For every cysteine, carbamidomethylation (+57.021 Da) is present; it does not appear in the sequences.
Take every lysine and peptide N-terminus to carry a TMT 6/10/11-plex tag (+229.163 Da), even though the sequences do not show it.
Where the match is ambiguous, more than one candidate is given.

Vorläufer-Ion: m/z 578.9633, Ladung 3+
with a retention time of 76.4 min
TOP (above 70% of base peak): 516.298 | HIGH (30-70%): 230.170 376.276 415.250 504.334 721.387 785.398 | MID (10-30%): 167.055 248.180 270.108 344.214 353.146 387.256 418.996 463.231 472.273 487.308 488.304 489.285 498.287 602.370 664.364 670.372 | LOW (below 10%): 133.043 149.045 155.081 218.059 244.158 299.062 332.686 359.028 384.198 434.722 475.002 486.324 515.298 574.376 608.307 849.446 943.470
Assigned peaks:
ion	m/z
y1	376.28
y2	504.33
y3	664.36
y3++	332.69
y4	721.39
y6	849.45
b1	344.21
b2	415.25
b3	516.30
b5	670.37
b6	785.40
b8	943.47
y2-H2O	486.32
y2-NH3	487.31
y2-NH3++	244.16
b3-H2O	498.29
a2	387.26
a3	488.30
internal PG	155.08
internal GC	218.06
internal PGD	270.11
immonium C(cam)	133.04
tag ion	230.17
Match: NATPGDTGAGCQK
Est. probability: 0.90
Mods: only the fixed ones | Molecular formula: C65[13C]8H121N19[15N]2O25S | Calculated monoisotopic mass: 1733.8772 Da | Mass error: -5.3 ppm | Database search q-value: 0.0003 | Source protein: Mucin-5AC (MUC5AC, P98088) | Protein positions: 813-825 | Organism: Homo sapiens | Observed mass: 1733.868 Da

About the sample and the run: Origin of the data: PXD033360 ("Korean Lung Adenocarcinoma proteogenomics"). The sample was obtained from Homo sapiens. Digest: trypsin. Spectra were recorded on Q Exactive using HCD fragmentation.